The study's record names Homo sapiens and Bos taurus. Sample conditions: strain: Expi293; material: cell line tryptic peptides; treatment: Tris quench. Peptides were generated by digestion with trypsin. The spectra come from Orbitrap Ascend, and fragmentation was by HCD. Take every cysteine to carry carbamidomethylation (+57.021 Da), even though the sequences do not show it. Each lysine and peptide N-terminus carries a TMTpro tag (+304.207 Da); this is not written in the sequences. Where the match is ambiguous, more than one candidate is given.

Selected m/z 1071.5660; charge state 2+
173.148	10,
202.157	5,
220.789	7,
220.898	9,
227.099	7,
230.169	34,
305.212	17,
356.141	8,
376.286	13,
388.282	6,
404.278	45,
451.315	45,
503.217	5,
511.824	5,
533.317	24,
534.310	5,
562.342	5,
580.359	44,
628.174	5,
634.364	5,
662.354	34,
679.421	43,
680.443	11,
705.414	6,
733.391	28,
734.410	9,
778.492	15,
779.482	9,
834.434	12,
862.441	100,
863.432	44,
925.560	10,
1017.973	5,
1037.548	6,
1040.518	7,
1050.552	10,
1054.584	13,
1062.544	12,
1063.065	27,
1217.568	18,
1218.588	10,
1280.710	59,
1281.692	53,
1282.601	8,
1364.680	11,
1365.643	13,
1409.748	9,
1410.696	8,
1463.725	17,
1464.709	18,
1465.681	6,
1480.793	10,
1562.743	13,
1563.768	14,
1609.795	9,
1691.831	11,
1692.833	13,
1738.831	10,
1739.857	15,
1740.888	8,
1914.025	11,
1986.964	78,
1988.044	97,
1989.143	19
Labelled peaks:
451.32,y1+ +K
580.36,y2+ +E
679.42,y3+ +V
778.49,y4+ +V
925.56,y5+ +F
1054.58,y6+ +E
1280.71,y8+ +PE
1409.75,y9+ +E
1480.79,y10+ +A
1609.80,y11+ +E
1738.83,y12+ +E
404.28,b1+ +V
533.32,b2+ +E
662.35,b3+ +E
733.39,b4+ +A
862.44,b5+ +E
1217.57,b8+ +PEE
1364.68,b9+ +F
1463.73,b10+ +V
1691.83,b12+ +VE
562.34,y2-H2O+
376.29,a1+
634.36,a3+
1062.54,parent-H2O++
1063.07,parent-NH3++
227.10,internal EP
356.14,internal EPE
305.21,tag ion
1692.83,b12+ iso1
Likeliest peptide: VEEAEPEEFVVEK, probability 0.99
Elemental formula: C84[13C]14H154N16[15N]4O32; Precursor error: -10.0 ppm; Bonds covered: 11 of 12; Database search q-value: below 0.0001; Precursor neutral mass: 2141.117 Da; Order not fixed by the main ion series: P6-E7